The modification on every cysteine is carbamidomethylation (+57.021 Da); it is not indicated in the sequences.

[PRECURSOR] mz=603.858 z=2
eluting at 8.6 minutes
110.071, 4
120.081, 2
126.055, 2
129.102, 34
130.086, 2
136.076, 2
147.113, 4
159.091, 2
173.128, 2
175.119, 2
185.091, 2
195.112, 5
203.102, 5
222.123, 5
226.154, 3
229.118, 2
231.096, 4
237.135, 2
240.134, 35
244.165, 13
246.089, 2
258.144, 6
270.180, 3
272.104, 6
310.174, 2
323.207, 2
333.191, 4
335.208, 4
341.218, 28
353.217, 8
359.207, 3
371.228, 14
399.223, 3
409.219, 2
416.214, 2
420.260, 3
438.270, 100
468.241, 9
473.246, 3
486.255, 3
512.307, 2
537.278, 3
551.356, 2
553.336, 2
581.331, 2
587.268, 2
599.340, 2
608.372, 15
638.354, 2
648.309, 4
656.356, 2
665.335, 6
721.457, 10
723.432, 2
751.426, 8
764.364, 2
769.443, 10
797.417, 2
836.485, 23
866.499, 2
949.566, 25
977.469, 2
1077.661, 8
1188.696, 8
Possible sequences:
1) EKIDIGLPPPK: 99%
Modifications: none
Explained intensity: 79%
Backbone bonds with an ion: 10 of 10
Neutral mass: 1205.701 Da
Order not fixed by the main ion series: none
Annotated peaks: y4 (438.27); b2-H2O (240.13); y1-H2O (129.10); y3 (341.22); y9 (949.57); y8 (836.49); y6 (608.37); b3 (371.23); y2 (244.17); y7 (721.46); b7 (769.44); b4-H2O (468.24); b3-H2O (353.22); y10 (1077.66); b7-H2O (751.43); b2 (258.14); internal PP (195.11); y1 (147.11); y4-H2O (420.26); b4 (486.26); internal IDIG (399.22); y2-H2O (226.15); y3-H2O (323.21); b6-H2O (638.35); b5-H2O (581.33); b6 (656.36); b8 (866.50); y5 (551.36); y1-NH3 (130.09); b5 (599.34); internal ID (229.12)

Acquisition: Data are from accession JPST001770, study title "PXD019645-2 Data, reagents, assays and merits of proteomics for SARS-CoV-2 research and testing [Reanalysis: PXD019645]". Digestion protease: trypsin. Mass spectrometer: Orbitrap Fusion Lumos.